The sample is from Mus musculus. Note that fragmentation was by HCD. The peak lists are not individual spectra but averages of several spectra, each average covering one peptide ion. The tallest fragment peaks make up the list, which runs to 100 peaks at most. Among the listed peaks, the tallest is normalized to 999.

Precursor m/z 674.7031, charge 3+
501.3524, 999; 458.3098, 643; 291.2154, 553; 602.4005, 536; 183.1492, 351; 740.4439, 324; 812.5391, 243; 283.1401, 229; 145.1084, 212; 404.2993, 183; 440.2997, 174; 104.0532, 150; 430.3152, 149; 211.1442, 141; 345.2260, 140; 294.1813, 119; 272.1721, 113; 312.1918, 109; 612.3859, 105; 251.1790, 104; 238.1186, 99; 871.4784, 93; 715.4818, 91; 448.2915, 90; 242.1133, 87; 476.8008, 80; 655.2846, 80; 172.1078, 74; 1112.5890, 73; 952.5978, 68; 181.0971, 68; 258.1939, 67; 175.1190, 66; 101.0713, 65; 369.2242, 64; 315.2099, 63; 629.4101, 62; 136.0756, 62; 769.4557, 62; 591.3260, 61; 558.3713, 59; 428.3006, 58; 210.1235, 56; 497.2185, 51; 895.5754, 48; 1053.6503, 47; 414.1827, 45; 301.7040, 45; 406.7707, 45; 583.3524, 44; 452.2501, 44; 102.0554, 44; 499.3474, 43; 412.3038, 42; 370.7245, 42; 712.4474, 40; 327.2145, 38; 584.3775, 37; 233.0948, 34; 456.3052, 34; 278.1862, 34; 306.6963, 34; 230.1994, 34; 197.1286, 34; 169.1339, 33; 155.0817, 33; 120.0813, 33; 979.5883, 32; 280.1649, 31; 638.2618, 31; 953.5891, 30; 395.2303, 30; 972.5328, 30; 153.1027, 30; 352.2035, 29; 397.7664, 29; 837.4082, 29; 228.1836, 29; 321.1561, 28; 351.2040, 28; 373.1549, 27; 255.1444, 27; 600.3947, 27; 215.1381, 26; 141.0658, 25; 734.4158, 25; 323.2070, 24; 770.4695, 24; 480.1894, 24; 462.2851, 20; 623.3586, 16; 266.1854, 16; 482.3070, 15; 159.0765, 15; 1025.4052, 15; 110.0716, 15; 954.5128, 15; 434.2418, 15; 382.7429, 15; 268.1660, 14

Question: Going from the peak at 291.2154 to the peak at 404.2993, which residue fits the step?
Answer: It works out to 113.0839, which fits leucine or isoleucine (L/I) (residue mass 113.0841).

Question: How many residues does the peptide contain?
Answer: Number of residues: 16.

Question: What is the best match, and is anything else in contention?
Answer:
* [iTRAQ4plex]-ISLPGQMTGT[Phospho]PITPLK[iTRAQ4plex]: near certain

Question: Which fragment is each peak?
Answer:
501.3524 y3
458.3098 b3
291.2154 y1
602.4005 y4
183.1492 internal-LP-28
740.4439 b6
812.5391 y6
283.1401 internal-PGQ
145.1084 intact tag
404.2993 y2
440.2997 b3-18
104.0532 imm M
430.3152 a3
211.1442 internal-LP
345.2260 b2
294.1813 internal-PIT-18
312.1918 internal-PIT
612.3859 b5
251.1790 y3^2
871.4784 b7
715.4818 y5
448.2915 y7-98^2
476.8008 y8-98^2
1112.5890 b10-98
952.5978 y8-98
258.1939 b1
101.0713 imm Q
895.5754 y7-98
1053.6503 y9-98
414.1827 internal-PGQM
301.7040 y4^2
406.7707 y6^2
712.4474 a6
327.2145 b2-18
233.0948 internal-MT
230.1994 a1
197.1286 internal-IT-18
155.0817 internal-PG
953.5891 y8-98 isotope
972.5328 b8
397.7664 y6-18^2
215.1381 internal-IT
141.0658 internal-TG-18
159.0765 internal-TG
954.5128 b8-18
268.1660 internal-LPG

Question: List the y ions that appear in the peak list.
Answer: y1, y2, y3, y4, y5 and y6.

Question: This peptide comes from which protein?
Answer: Golgi reassembly-stacking protein 2 (Gorasp2, Q99JX3), residues 213 to 228.

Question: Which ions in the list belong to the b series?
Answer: b1, b2, b3, b5, b6, b7 and b8.

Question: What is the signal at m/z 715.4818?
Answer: That peak, m/z 715.4818, is y5: the last 5 residues (ITPLK), charge 1+.